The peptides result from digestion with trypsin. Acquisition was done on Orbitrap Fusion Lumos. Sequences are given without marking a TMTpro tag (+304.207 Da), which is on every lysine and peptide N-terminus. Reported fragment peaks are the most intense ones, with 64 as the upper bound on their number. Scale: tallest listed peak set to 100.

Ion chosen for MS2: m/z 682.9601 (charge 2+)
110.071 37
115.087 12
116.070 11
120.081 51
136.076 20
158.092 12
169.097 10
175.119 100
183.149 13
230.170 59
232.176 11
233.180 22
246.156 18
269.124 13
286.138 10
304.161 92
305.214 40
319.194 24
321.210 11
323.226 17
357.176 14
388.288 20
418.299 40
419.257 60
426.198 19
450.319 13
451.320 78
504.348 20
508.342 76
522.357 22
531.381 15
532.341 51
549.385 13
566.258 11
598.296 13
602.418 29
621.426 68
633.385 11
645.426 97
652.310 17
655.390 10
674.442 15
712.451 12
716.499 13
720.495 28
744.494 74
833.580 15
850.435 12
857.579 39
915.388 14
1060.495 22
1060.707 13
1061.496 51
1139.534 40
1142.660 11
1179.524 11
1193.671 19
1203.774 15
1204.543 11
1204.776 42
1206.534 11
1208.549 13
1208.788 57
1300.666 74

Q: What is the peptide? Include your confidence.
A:
1) NLLVLGK, probability 0.99

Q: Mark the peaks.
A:
- 305.214: tag ion
- 419.257: b1
- 451.320: y1
- 504.348: a2
- 508.342: y2
- 532.341: b2
- 621.426: y3
- 645.426: b3
- 674.442: parent-NH3++
- 716.499: a4
- 720.495: y4
- 744.494: b4
- 833.580: y5
- 857.579: b5

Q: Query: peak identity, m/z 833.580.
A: The peak at m/z 833.580 belongs to y5, i.e. the last 5 residues (LVLGK), charge 1+.

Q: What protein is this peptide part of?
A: Tyrosine-protein kinase Mer (Mertk, Q60805), residues 580 to 586.

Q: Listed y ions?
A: y1, y2, y3, y4 and y5.